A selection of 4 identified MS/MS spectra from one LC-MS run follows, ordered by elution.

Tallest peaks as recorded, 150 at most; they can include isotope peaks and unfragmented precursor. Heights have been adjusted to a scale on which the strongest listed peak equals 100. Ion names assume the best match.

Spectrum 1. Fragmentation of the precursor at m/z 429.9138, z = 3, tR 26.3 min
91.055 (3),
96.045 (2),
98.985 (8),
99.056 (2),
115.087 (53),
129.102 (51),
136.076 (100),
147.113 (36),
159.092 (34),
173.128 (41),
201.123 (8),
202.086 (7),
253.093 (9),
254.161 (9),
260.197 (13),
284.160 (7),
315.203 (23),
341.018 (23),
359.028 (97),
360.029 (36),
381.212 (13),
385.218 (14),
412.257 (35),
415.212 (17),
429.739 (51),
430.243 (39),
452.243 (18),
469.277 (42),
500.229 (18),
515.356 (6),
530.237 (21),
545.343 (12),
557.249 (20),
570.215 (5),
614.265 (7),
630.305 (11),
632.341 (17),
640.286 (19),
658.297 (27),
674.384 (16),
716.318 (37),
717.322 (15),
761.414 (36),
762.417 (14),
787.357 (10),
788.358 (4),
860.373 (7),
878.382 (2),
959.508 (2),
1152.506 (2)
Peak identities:
y1-18: 129.102
y1: 147.113
a2: 173.128
b2: 201.123
y2: 260.197
y6(2+): 315.203
y5: 515.356
y9: 959.508
Best candidate: SIKENSNAAIIK
ID confidence: probable, 90%
Mods: none; Precursor neutral mass: 1286.720 Da; Residues whose order the peaks leave open: S1-I2, E4-S6, A8-I10
Looks chimeric with: RPMDGTYGPPAK (3+, m/z 430.55): b2 254.161, y4 412.257, y5 469.277, b4 500.229, b5 557.249, y6 632.341, b6 658.297, b8 878.382

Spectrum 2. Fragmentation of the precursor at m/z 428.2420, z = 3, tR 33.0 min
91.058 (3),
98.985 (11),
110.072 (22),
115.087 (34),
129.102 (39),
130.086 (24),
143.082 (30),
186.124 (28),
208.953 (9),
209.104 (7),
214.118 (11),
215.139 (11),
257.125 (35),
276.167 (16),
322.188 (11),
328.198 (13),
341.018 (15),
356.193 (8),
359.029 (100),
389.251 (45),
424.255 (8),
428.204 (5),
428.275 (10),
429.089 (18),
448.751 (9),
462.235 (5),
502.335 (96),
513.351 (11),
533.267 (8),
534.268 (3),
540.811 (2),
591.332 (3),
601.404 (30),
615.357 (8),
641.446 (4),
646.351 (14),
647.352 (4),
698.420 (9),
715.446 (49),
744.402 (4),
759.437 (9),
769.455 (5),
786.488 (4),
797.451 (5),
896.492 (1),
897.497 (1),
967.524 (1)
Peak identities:
immonium H: 110.072
y1-18: 129.102
y1-17: 130.086
y8(2+): 448.751
y4: 462.235
y5: 533.267
y5 13C: 534.268
y10(2+): 540.811
y11(2+): 591.332
y6: 646.351
y6 13C: 647.352
y7: 759.437
y8: 896.492
y8 13C: 897.497
y9: 967.524
Best candidate: TTLAHIIANNSK
ID confidence: probable, 90%
Mods: none; Precursor neutral mass: 1281.704 Da; Residues whose order the peaks leave open: N9-K12

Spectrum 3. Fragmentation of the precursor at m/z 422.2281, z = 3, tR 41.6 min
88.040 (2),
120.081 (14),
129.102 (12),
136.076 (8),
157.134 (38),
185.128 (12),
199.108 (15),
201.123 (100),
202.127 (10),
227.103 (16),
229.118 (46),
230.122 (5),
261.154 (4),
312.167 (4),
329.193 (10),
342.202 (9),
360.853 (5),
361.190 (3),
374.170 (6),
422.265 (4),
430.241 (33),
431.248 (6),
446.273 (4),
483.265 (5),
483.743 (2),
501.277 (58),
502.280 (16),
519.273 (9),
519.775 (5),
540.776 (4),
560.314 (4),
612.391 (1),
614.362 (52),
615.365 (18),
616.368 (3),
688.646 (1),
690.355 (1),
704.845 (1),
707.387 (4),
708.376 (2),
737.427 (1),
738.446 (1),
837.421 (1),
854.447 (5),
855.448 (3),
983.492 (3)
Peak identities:
immonium F: 120.081
y1-18: 129.102
a2: 157.134
b2: 185.128
y2: 261.154
y9(3+): 360.853
y9(3+) 13C: 361.190
y4: 446.273
y8-17(2+): 483.743
y9(2+): 540.776
y5: 560.314
y6-17: 690.355
y6: 707.387
y7-17: 837.421
y7: 854.447
y7 13C: 855.448
y8: 983.492
Best candidate: ALPEFFNGKNK
ID confidence: secure, 99%
Mods: none; Precursor neutral mass: 1263.662 Da; Residues whose order the peaks leave open: A1-L2, G8-K9, N10-K11
Looks chimeric with: DLLATGPR (2+, m/z 421.74): b2 229.118, y3 329.193, b3 342.202, y4 430.241, y5 501.277, y6 614.362

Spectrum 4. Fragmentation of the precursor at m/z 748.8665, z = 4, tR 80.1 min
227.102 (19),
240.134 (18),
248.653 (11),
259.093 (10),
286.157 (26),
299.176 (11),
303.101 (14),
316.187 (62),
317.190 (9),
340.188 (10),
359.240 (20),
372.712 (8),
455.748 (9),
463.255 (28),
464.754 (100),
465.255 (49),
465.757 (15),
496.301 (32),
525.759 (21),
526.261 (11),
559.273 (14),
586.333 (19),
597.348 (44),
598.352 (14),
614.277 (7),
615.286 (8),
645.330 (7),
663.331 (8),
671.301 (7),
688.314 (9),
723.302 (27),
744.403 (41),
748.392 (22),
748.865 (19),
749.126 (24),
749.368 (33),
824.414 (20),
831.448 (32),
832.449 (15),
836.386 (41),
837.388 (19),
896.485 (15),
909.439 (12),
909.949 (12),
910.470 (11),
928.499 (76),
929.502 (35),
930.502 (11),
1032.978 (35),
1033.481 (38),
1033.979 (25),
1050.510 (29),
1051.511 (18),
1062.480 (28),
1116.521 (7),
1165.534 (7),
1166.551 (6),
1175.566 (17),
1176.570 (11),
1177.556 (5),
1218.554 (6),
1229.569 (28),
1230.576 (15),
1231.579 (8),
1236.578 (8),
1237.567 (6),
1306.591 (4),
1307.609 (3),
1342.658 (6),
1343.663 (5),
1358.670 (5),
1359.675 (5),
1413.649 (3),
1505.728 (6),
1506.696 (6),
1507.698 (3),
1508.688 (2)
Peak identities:
int(PE): 227.102
y4(2+): 248.653
int(EE): 259.093
y5(2+): 299.176
b2: 303.101
int(LPE): 340.188
y3: 359.240
y6(2+): 372.712
y8-18(2+): 455.748
y8(2+): 464.754
y8(2+) 13C: 465.255
y8(2+) 13C2: 465.757
y4: 496.301
y5: 597.348
y5 13C: 598.352
b5: 723.302
precursor(4+): 748.865
y7: 831.448
y7 13C: 832.449
b6: 836.386
b6 13C: 837.388
y16(2+): 909.439
y8: 928.499
y8 13C: 929.502
y8 13C2: 930.502
b17(2+): 1032.978
b17(2+) 13C: 1033.481
b17(2+) 13C2: 1033.979
b8: 1062.480
b9: 1175.566
b9 13C: 1176.570
y12: 1358.670
y12 13C: 1359.675
b12: 1506.696
b12 13C: 1507.698
b12 13C2: 1508.688
Best candidate: [Acetyl]-MEEKYLPELMAEKDSLDPSFTHALR
ID confidence: secure, 99%
Mods: acetylation on the N-terminus; Precursor neutral mass: 2991.437 Da; Residues whose order the peaks leave open: M1-E2, E3-Y5, P7-E8, M10-E12, D14-D17, A23-R25

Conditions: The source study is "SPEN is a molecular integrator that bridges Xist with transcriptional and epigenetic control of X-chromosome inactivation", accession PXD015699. The sample originates from Mus musculus. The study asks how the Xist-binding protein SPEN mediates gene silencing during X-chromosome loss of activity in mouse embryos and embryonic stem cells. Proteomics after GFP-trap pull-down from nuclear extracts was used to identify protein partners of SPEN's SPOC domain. Sample details: material: nuclear extract; extract: GFP-trap immunoprecipitate. Enzyme used for proteolysis: trypsin. Instrument = Q Exactive HF-X; fragmentation = HCD.